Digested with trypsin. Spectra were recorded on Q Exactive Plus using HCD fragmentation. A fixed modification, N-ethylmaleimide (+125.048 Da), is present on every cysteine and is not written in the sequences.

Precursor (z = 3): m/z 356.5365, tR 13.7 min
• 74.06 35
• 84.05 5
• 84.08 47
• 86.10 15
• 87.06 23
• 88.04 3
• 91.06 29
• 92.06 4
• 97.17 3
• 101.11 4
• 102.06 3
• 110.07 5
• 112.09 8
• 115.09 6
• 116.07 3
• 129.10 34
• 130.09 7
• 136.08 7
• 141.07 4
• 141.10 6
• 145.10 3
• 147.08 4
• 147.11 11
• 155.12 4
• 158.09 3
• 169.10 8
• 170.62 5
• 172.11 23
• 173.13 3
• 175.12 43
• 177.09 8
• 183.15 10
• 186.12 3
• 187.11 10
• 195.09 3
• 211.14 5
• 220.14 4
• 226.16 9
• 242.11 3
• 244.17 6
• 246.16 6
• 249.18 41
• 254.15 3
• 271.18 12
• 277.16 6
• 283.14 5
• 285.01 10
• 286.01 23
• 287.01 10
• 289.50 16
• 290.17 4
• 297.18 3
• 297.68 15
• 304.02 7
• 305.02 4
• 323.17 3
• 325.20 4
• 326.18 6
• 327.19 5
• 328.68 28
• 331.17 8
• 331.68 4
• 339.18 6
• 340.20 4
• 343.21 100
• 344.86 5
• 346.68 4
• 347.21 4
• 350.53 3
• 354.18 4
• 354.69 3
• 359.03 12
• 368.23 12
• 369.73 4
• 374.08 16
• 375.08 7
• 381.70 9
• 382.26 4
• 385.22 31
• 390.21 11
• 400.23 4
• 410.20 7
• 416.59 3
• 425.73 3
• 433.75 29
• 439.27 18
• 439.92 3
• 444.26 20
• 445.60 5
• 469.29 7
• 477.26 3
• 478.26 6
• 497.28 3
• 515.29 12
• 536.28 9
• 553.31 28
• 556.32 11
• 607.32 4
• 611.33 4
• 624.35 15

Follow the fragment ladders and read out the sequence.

At charge 3+, a precursor m/z of 356.5365 gives a neutral mass of 1066.588 Da.

y ions, from the C-terminus, starting at water plus a proton (19.018):
y1 175.12: +156.10 = R
y2 246.16: +71.04 = A
y3 343.21: +97.05 = P
y4 444.26: +101.05 = T
y5 515.29: +71.03 = A
Taking the last y ion from MH+ leaves 552.30 = a stretch of undetermined residues

With a proton (1.007) as the starting point, the b ladder from the N-terminus reads:
b? 271.18: +270.17 = a stretch of undetermined residues
b? 368.23: +97.05 = P
b? 439.27: +71.04 = A
b? 553.31: +114.04 = N
b? 624.35: +71.04 = A

What the steps support is {270.17}PANATPAR; they leave the rest open.

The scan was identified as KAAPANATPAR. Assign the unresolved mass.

Gap 270.17 -> KAA (270.169)
The peptide's calculated mass is 1066.588 Da.

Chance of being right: 99%
Peaks accounted for: 175.12 (y1+), 246.16 (y2+), 343.21 (y3+), 172.11 (y3++), 444.26 (y4+), 515.29 (y5+), 271.18 (b3+), 368.23 (b4+), 439.27 (b5+), 220.14 (b5++), 553.31 (b6+), 277.16 (b6++), 624.35 (b7+), 158.09 (y1-NH3+), 325.20 (y3-H2O+), 326.18 (y3-NH3+), 497.28 (y5-H2O+), 611.33 (y6-H2O+), 390.21 (y8-H2O++), 425.73 (y9-H2O++), 254.15 (b3-NH3+), 536.28 (b6-NH3+), 607.32 (b7-NH3+), 354.69 (b8-NH3++), 101.11 (a1+), 350.53 (p-H2O+++), 283.14 (int(PAN)), 354.18 (int(APAN)), 74.06 (imm. T), 84.08 (imm. K-NH3), 87.06 (imm. N), 112.09 (imm. R-NH3)